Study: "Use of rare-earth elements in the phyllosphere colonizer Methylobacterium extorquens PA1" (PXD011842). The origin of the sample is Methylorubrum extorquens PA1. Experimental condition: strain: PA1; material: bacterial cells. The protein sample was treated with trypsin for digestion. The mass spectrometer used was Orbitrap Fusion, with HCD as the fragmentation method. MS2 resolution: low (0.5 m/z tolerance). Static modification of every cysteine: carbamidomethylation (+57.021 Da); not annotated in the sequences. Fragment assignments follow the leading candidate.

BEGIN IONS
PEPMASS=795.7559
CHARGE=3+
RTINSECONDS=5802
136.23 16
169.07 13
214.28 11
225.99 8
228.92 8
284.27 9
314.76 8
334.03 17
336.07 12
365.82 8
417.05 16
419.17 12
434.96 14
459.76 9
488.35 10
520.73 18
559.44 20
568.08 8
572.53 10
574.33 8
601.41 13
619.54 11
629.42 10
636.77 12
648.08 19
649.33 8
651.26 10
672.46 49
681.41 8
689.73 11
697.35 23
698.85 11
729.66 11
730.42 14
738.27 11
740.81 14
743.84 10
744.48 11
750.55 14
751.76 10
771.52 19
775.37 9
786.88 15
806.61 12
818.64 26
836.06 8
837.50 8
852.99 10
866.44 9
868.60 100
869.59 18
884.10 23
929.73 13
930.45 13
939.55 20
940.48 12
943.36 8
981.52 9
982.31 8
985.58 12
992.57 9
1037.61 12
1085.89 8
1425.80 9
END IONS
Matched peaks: y(4) at 488.35; y(5) +A at 559.44; y(6) +I at 672.46; y(7) +V at 771.52; y(8) +P at 868.60; y(8) 2+ at 434.96; y(9) +A at 939.55; y(14) at 1425.80; y(16) 2+ +PL at 818.64; y(17) 2+ +M at 884.10; b(6) at 619.54; b(6)-H2O at 601.41; b(7) or b(15)-H2O 2+ at 750.55; Y immonium at 136.23; y(8) iso1 at 869.59; y(9) iso1 at 940.48
Sequences that fit:
1. LATAYVMPLGGQDEAPVIAALER (0.99)
Explained intensity: 41%; Bond coverage: 9 of 22; From protein: Ribosome-binding factor A (rbfA, A9W681); Position in protein: 57-79